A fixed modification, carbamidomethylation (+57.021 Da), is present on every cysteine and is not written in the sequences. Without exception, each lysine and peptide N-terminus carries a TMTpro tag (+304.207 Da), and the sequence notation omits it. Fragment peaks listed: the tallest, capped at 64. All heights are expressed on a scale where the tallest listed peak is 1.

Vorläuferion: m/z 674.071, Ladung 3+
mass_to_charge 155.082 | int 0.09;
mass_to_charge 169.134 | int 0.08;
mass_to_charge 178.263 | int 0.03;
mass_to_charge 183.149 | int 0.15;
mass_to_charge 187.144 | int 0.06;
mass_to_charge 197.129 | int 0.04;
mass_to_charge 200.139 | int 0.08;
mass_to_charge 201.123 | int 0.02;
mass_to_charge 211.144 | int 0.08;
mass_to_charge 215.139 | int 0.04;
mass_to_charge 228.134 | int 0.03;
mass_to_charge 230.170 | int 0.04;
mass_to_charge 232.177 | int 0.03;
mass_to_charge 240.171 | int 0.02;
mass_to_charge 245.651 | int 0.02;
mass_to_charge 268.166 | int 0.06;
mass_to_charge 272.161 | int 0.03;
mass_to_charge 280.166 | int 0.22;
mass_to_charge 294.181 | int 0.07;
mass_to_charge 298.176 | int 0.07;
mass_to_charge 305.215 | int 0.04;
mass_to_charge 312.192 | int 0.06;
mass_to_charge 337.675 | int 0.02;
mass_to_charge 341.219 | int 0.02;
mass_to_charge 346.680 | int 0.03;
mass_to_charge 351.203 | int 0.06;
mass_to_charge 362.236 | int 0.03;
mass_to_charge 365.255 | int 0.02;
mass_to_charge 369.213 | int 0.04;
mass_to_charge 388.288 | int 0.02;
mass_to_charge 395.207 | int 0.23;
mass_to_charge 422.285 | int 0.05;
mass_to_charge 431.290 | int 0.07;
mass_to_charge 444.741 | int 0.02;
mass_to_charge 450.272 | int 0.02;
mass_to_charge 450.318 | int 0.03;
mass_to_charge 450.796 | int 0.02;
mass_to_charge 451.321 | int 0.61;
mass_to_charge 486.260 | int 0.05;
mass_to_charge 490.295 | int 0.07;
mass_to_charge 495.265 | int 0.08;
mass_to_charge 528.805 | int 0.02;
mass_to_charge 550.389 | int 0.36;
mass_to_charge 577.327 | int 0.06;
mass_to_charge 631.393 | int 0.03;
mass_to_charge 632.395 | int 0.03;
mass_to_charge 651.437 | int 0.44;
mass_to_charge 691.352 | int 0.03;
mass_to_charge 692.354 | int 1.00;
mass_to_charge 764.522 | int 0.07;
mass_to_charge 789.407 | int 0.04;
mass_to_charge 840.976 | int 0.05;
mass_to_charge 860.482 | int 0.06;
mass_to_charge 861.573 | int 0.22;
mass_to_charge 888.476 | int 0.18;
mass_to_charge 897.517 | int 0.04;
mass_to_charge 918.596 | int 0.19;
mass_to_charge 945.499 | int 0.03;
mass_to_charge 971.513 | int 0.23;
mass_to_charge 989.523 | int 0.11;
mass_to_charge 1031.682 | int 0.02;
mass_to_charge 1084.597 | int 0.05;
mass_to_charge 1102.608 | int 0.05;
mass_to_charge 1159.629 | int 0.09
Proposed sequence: GQSDPVTIGPLTVK [0.99]
Modified residues: only the fixed ones
Intensity explained: 82%
Backbone bonds with an ion: 13 of 13
Protein match: Titin (Ttn, A2ASS6)
Position in protein: 29331-29344
Species: Mus musculus
Order not fixed by the main ion series: none
Labelled peaks: internal-GP 155.08; internal-PV-CO 169.13; internal-PL-CO 183.15; internal-TI-CO 187.14; internal-PV 197.13; internal-VT 201.12; internal-PL 211.14; internal-TI 215.14; internal-IGP 268.17; internal-TIG 272.16; internal-PVT-H2O 280.17; internal-PLT-H2O 294.18; internal-PVT 298.18; cleaved tag 305.22; internal-PLT 312.19; b1 362.24; internal-TIGP 369.21; y5-H2O^2 422.29; y5^2 431.29; y6-H2O^2 450.80; y1 451.32; b2 490.30; y2 550.39; b3 577.33; y3 651.44; b4 692.35; y4 764.52; b5 789.41; a6 860.48; y5 861.57; b6 888.48; y6 918.60; b7-H2O 971.51; b7 989.52; y7 1031.68; b8-H2O 1084.60; b8 1102.61; b9 1159.63

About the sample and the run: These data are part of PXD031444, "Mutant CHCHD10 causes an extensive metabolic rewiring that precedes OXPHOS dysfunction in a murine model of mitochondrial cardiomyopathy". Organism: Mus musculus. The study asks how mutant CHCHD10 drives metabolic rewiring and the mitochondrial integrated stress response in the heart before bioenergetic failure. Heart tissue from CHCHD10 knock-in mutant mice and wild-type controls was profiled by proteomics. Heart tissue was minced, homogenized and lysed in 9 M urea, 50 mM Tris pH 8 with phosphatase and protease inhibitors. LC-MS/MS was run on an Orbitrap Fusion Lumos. Peptides were generated by digestion with trypsin. Mass spectrometer Orbitrap Fusion Lumos, fragmentation HCD.